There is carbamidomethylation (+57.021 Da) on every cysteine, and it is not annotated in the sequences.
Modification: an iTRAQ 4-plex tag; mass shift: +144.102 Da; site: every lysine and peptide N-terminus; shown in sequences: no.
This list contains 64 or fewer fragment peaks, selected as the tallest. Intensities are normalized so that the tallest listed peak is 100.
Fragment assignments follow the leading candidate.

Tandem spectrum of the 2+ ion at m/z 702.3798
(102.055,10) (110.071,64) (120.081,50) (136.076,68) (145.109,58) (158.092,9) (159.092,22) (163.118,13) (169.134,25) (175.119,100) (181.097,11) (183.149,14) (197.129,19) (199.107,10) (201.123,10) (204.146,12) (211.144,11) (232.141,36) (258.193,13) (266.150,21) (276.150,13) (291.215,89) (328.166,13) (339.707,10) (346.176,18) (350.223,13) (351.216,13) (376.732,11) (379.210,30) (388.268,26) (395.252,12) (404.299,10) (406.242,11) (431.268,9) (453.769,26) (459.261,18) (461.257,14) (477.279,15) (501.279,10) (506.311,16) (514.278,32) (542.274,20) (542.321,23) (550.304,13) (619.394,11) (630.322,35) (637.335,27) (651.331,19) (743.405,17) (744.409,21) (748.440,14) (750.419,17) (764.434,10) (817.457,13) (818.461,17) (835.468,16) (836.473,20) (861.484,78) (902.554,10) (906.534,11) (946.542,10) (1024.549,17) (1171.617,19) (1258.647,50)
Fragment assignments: 291.22: y1 +K, 406.24: y2 +D, 477.28: y3 +A, 276.15: b1 +M, 651.33: b4 +LFD, 120.08: F immonium, 136.08: Y immonium, 145.11: intact tag
Proposed peptide: MLFDYLADK
Confidence in the match: 99%
Formula: C60[13C]6H102N12[15N]2O17S
Theoretical neutral mass: 1402.7410 Da
Intensity explained: 22%
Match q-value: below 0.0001
Organism: Mus musculus
Measured neutral mass: 1402.745 Da
Stretches of unproven order: L2-D4, Y5-L6

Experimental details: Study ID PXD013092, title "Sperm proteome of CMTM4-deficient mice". Material from Mus musculus was analysed. The sample: material: sperm; itraq mix: Cmtm4 knockout and wild type. The digest was prepared with trypsin. The experiment used Q Exactive as its mass spectrometer.